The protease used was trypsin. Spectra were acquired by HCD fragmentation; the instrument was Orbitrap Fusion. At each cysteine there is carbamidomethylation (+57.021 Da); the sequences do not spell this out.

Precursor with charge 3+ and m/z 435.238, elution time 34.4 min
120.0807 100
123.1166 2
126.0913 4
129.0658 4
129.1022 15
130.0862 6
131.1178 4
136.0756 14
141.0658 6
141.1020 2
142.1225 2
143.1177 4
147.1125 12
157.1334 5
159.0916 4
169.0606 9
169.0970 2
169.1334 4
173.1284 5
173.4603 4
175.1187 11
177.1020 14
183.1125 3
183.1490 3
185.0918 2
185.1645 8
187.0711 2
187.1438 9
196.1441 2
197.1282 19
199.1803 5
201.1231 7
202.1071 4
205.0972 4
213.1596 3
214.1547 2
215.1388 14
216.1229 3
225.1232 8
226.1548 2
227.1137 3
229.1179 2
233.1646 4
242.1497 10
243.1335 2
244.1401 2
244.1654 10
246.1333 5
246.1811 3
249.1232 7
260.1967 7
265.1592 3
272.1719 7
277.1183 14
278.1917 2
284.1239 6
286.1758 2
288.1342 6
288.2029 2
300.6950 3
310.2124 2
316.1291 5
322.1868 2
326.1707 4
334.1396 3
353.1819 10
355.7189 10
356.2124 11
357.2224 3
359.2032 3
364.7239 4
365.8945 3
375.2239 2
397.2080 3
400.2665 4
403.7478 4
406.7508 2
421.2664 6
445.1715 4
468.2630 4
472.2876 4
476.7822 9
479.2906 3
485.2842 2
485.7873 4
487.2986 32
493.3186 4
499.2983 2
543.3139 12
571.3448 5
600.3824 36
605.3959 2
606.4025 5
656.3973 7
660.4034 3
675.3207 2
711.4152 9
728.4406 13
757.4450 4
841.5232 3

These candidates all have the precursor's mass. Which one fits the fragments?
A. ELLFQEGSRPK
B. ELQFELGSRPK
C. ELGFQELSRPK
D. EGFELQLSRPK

Option D: EGFELQLSRPK.

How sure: very strong
Peak identities: 147.1125 (y1+), 244.1654 (y2+), 400.2665 (y3+), 487.2986 (y4+), 600.3824 (y5+), 300.6950 (y5++), 728.4406 (y6+), 364.7239 (y6++), 841.5232 (y7+), 421.2664 (y7++), 485.7873 (y8++), 187.0711 (b2+), 334.1396 (b3+), 129.1022 (y1-H2O+), 130.0862 (y1-NH3+), 226.1548 (y2-H2O+), 711.4152 (y6-NH3+), 355.7189 (y6-H2O++), 356.2124 (y6-NH3++), 476.7822 (y8-H2O++), 169.0606 (b2-H2O+), 316.1291 (b3-H2O+), 445.1715 (b4-H2O+), 173.1284 (int LS-CO), 177.1020 (int GF-CO), 183.1125 (int LS-H2O), 201.1231 (int LS), 205.0972 (int GF), 214.1547 (int LQ-CO), 215.1388 (int EL-CO), 225.1232 (int EL-H2O), 242.1497 (int LQ), 243.1335 (int EL), 244.1401 (int SR), 249.1232 (int FE-CO), 277.1183 (int FE), 357.2224 (int LSR), 485.2842 (int QLSR), 120.0807 (imm F)